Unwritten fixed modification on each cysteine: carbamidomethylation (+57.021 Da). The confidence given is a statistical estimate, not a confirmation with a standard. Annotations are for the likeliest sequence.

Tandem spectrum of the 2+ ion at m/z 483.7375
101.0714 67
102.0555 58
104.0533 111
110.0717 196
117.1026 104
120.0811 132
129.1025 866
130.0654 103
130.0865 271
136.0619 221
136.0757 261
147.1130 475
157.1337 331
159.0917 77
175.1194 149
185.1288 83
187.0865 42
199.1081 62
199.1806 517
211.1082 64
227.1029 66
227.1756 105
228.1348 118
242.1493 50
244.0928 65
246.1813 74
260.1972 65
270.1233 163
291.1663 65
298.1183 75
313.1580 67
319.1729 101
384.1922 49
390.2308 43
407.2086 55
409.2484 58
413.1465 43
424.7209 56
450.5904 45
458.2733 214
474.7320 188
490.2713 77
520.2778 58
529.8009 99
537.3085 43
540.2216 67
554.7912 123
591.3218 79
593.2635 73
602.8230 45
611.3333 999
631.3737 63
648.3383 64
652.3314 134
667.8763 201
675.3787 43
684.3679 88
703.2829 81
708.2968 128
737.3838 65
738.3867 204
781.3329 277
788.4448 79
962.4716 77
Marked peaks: 101.07 = a1 | 129.10 = y1-H2O | 130.09 = y1-NH3 | 136.08 = Y immonium | 147.11 = y1 | 159.09 = W immonium | 246.18 = y2 | 298.12 = b2-NH3 | 409.25 = y3 | 413.15 = b3-NH3 | 474.73 = parent-H2O²⁺ | 520.28 = y4-NH3 | 537.31 = y4 | 540.22 = b4-H2O | 652.33 = y5 | 703.28 = b5-H2O
Peptide candidates:
- QWDQYVK - 99%
Modified residues: none
Error: -0.2 ppm
Matched intensity: 31%
Backbone bonds with an ion: 5 of 6
Organism: Mus musculus
Stretches of unproven order: Q1-W2

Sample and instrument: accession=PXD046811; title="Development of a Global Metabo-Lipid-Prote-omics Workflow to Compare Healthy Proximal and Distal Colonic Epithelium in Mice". The sample was obtained from Mus musculus. Recorded for this sample: genotype: wild type; health: healthy. Cleaved with trypsin. Spectra were acquired by HCD fragmentation; the instrument was Q Exactive HF-X.